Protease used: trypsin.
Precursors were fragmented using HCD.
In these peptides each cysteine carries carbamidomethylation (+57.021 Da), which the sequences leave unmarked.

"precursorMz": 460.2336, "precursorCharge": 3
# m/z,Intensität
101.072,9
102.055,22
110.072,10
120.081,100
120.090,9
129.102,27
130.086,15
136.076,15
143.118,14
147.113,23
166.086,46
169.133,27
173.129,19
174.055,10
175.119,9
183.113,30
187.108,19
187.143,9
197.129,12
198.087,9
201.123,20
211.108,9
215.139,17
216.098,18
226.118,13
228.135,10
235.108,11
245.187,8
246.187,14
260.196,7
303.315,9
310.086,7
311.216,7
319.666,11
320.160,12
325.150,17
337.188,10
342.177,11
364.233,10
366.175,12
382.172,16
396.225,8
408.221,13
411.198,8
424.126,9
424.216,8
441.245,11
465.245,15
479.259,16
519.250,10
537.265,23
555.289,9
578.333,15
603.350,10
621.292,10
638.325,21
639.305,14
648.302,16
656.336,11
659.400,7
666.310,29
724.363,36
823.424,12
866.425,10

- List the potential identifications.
  EVNGLSLEEAW[Trp->Kynurenin]K, highly likely

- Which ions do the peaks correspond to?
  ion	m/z
y5	666.310
y1-H2O	129.102
y1	147.113
y4	537.265
a1	102.055
a2	201.123
b3-H2O	325.150
b4-H2O	382.172
y5-H2O	648.302
y1-NH3	130.086
y3	408.221
y2-NH3	320.160
y2	337.188
y7	866.425
y4-H2O	519.250
b2-H2O	211.108

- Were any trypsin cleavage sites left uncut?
  No.

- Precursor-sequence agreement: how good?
  The computed m/z is 460.2331; the error is therefore +1.0 ppm.

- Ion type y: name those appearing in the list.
  y1, y2, y3, y4, y5 and y7.